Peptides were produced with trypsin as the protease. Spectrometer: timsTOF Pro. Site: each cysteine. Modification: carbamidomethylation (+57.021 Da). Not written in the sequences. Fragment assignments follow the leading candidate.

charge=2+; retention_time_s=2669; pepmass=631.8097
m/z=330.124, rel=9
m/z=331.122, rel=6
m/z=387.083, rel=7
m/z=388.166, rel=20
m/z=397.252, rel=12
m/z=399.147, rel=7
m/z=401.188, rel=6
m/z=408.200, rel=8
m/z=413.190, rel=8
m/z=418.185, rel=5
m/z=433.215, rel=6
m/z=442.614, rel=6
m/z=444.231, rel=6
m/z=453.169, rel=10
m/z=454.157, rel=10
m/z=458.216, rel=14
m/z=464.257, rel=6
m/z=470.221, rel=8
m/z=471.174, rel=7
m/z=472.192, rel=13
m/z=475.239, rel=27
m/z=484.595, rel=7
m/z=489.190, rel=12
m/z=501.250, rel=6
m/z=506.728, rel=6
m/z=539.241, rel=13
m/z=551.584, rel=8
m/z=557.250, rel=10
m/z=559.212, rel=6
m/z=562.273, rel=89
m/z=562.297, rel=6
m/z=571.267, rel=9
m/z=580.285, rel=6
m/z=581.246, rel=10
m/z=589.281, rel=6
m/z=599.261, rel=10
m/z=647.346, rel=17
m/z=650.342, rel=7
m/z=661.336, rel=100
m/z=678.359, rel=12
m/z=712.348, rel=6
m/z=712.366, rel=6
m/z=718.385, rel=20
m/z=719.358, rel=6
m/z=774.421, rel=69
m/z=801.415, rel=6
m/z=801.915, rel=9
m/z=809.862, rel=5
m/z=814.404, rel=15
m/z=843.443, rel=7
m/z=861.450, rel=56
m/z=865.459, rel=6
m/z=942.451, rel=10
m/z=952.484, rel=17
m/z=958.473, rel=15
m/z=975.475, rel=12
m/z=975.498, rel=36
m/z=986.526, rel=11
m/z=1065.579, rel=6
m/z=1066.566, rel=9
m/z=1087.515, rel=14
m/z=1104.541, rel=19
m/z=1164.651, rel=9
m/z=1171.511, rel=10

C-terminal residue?
Arginine, written R.

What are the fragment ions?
[(331.122, "internal ENS"), (401.188, "y3-NH3"), (458.216, "y4-NH3"), (471.174, "b5-H2O"), (475.239, "y4"), (489.190, "b5"), (562.273, "y5"), (661.336, "y6"), (774.421, "y7"), (843.443, "y8-H2O"), (861.450, "y8"), (958.473, "y9-NH3"), (975.498, "y9"), (1087.515, "y10-NH3"), (1104.541, "y10")]

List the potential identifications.
SAENSLVSGWGR 99%